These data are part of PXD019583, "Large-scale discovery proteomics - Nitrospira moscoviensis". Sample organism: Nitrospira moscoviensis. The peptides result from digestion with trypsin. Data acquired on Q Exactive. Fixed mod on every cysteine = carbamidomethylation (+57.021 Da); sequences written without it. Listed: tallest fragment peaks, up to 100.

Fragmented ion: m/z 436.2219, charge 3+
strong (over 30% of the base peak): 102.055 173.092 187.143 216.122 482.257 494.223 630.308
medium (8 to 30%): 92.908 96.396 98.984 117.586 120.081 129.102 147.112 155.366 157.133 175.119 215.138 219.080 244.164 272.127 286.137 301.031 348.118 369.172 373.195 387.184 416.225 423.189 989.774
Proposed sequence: TIGDLIAEAM[Oxidation]EK
Confidence in the match: probable
Molecular formula: C55H95N13O21S; Precursor mass error: -3.6 ppm; Intensity explained: 55%; Bonds covered: 5 of 11; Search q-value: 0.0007; Taxon: Nitrospira moscoviensis
Labelled peaks:
mz,ion
187.143,a2
630.308,y6-CH4SO
102.055,E immonium
482.257,b5-H2O
494.223,y4
147.112,y1
387.184,b4
369.172,b4-H2O
215.138,b2
348.118,int EAM[Oxidation]
286.137,int IGD
129.102,y1-H2O
244.164,a3
423.189,y3